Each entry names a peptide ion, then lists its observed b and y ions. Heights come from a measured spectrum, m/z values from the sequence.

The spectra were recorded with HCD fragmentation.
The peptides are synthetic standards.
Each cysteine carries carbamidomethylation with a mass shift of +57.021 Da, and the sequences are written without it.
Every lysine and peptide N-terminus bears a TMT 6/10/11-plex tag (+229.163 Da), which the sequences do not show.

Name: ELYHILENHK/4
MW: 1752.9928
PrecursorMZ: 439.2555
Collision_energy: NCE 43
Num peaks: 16
257.171 24 y2++
314.192 5 y3++
359.213 100 b1
376.276 84 y1
378.714 4 y4++
386.713 31 b4++
435.256 3 y5++
443.255 2 b5++
472.297 90 b2
491.798 1 y6++
513.335 15 y2
627.378 6 y3
635.360 78 b3
756.420 3 y4
772.419 12 b4
869.504 3 y5

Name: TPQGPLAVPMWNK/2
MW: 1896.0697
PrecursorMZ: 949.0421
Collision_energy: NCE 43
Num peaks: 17
331.218 90 b1
376.276 42 y1
428.271 3 b2
490.319 44 y2
556.329 23 b3
613.351 29 b4
676.398 32 y3
710.403 4 b5
807.438 12 y4
823.488 23 b6
894.525 34 b7
904.491 100 y5
993.593 12 b8
1003.560 11 y6
1074.597 4 y7
1284.734 2 y9
1341.755 1 y10

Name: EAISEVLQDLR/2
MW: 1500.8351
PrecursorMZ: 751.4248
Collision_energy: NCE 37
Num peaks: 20
175.119 51 y1
288.203 100 y2
359.213 43 b1
403.230 5 y3
430.250 40 b2
531.289 5 y4
543.334 37 b3
630.366 17 b4
644.373 8 y5
743.441 27 y6
759.409 76 b5
858.477 58 b6
872.484 8 y7
959.516 37 y8
971.561 32 b7
1072.600 24 y9
1099.620 10 b8
1143.637 45 y10
1214.647 58 b9
1327.731 19 b10

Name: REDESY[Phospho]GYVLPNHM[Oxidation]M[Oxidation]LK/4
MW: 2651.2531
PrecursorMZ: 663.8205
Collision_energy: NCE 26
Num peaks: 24
315.674 100 b3++
376.276 49 y1
380.195 53 b4++
392.219 33 y4++
423.711 16 b5++
460.748 62 y5++
489.360 20 y2
545.226 31 b6++
566.296 73 y7++
573.737 19 b7++
622.838 18 y8++
623.951 47 b13+++
636.395 49 y3
655.269 40 b8++
672.372 27 y9++
672.962 73 b14+++
704.803 90 b9++
721.974 19 b15+++
761.345 86 b10++
782.415 21 y11++
783.431 33 y4
866.893 45 b12++
935.422 19 b13++
947.446 26 y13++

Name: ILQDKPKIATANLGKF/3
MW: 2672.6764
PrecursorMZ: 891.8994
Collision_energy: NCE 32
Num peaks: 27
166.086 8 y1
343.254 47 b1
456.338 18 b2
523.344 10 y2
528.845 16 b5++
580.366 25 y3
584.397 13 b3
693.450 14 y4
699.424 76 b4
756.000 33 b7++
807.493 15 y5
809.508 30 y11++
812.542 29 b8++
848.060 27 b9++
878.530 12 y6
898.584 16 b10++
934.103 10 b11++
979.577 17 y7
988.137 100 y12++
991.124 15 b12++
1045.651 8 y13++
1047.666 9 b13++
1050.615 21 y8
1056.682 16 b5
1109.680 8 y14++
1163.699 8 y9
1166.222 34 y15++

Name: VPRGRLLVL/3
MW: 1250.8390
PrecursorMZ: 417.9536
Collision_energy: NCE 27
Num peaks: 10
132.102 100 y1
231.170 33 y2
291.700 46 b3++
329.239 21 b1
398.261 25 b5++
454.803 4 b6++
462.311 21 y8++
511.345 21 b7++
560.879 17 b8++
670.461 25 y6

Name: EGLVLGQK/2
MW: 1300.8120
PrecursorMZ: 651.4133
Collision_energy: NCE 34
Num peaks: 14
359.213 52 b1
376.276 48 y1
416.234 29 b2
504.334 17 y2
529.318 80 b3
561.356 100 y3
628.387 100 b4
674.440 91 y4
741.471 55 b5
773.508 43 y5
798.492 12 b6
886.592 8 y6
926.551 19 b7
943.614 41 y7